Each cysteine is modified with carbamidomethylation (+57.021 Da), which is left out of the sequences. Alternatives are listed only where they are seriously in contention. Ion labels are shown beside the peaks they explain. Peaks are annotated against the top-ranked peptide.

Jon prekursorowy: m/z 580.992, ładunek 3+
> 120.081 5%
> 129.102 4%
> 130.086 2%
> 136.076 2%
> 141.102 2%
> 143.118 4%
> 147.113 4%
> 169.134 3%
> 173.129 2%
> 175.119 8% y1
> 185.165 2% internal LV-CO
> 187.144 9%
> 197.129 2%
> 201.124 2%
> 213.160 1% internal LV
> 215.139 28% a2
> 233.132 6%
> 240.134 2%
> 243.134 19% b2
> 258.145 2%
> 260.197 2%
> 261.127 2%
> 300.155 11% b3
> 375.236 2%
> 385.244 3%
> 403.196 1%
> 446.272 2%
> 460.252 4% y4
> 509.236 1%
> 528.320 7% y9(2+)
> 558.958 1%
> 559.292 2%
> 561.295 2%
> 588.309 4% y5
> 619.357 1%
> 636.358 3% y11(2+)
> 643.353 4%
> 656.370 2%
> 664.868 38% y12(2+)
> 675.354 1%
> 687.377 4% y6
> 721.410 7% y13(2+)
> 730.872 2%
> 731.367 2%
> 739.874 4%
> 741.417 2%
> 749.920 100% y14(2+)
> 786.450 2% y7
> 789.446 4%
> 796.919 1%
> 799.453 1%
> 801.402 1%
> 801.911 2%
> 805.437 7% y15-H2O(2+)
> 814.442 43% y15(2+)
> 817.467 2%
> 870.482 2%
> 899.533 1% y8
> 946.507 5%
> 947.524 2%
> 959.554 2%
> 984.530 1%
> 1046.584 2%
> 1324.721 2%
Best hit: IEGIGTDRLVVQGVER
Certainty: 0.99
PTMs: none | Backbone bonds with an ion: 12 of 15 | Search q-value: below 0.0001 | Observed mass: 1739.954 Da

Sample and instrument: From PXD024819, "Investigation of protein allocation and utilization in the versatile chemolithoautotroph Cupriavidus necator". The biological source of the sample is Cupriavidus necator H16. Conditions of this sample: strain: H16 (DSM 428); genome: GCA_000009285.2; material: whole cells; setting: chemostat steady state; medium: minimal medium, ammonium limitation (fructose carbon source); dilution rate: 0.20 per hour. Peptides were produced with trypsin as the protease. The mass spectrometer used was Q Exactive HF, with HCD as the fragmentation method.